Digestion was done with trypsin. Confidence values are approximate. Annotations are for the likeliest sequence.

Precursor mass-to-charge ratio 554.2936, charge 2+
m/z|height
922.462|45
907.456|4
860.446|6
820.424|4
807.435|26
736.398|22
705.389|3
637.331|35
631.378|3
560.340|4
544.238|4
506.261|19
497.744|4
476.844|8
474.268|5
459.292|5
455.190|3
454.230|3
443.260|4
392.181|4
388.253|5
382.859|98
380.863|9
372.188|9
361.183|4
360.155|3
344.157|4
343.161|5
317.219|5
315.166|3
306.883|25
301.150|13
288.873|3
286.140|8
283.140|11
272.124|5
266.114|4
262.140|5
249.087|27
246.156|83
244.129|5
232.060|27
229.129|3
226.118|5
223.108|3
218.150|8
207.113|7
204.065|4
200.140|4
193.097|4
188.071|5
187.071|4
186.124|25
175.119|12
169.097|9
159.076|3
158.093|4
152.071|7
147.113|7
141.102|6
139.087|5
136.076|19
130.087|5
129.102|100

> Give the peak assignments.
175.119 → y1
246.156 → y2
361.183 → y3
474.268 → y4
637.331 → y5
736.398 → y6
807.435 → y7
922.462 → y8
186.124 → b2
301.150 → b3
372.188 → b4
158.093 → y1-17
229.129 → y2-17
344.157 → y3-17
169.097 → b2-17
283.140 → b3-18
454.230 → b5-17
159.076 → internal-DA-28
187.071 → internal-DA
244.129 → internal-KD
286.140 → internal-DAV
315.166 → internal-KDA
392.181 → internal-YLD
136.076 → Imm-Y

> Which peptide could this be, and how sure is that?
GKDAVYLDAR (0.99)

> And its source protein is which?
Bifunctional aspartate kinase/homoserine dehydrogenase I (GCM10007049_22320, A0A918UQS6, Echinicola pacifica), residues 140 to 149.

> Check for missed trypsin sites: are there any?
Yes, 1; the enzyme did not cut after K2.

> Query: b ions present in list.
b2, b3 and b4.

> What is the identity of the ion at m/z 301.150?
The m/z 301.150 peak is b3, meaning the first 3 residues (GKD), charge 1+.